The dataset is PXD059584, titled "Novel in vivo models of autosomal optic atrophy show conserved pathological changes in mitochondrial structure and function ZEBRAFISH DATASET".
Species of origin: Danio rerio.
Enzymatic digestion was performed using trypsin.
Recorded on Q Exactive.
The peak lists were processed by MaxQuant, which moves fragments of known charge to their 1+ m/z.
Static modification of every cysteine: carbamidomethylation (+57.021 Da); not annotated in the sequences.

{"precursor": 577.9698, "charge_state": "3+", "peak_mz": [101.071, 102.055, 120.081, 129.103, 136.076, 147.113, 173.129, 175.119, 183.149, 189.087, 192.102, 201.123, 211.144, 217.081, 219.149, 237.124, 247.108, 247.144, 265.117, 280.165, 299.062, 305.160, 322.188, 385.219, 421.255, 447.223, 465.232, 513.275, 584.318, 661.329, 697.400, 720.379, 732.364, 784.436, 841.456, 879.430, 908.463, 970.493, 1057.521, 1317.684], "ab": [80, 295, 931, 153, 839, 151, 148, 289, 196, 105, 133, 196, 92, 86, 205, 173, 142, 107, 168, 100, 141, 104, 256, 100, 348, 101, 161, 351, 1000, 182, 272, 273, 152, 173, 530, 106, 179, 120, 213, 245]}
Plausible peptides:
1. YTVTPLSEGSLYVFR [99%]
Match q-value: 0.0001 | Protein: Titin isoform X1 (ttn.1, A0AC58GHJ4) | Position in protein: 8416-8430 | Protein's organism: Danio rerio | Neutral mass: 1730.888 Da
Matched peaks:
y4: 584.318
F immonium: 120.081
Y immonium: 136.076
y7: 841.456
y3: 421.255
E immonium: 102.055
y1: 175.119
y5: 697.400
y2: 322.188
y9: 1057.521
VF-CO internal: 219.149
PL-CO internal: 183.149
TV internal: 201.123
a2: 237.124
y6: 784.436
b2: 265.117
b4: 465.232
TV-CO internal: 173.129
b2-H2O: 247.108
y8: 970.493
VF internal: 247.144
SE-CO internal: 189.087
y2-NH3: 305.160
b4-H2O: 447.223
PL internal: 211.144
SE internal: 217.081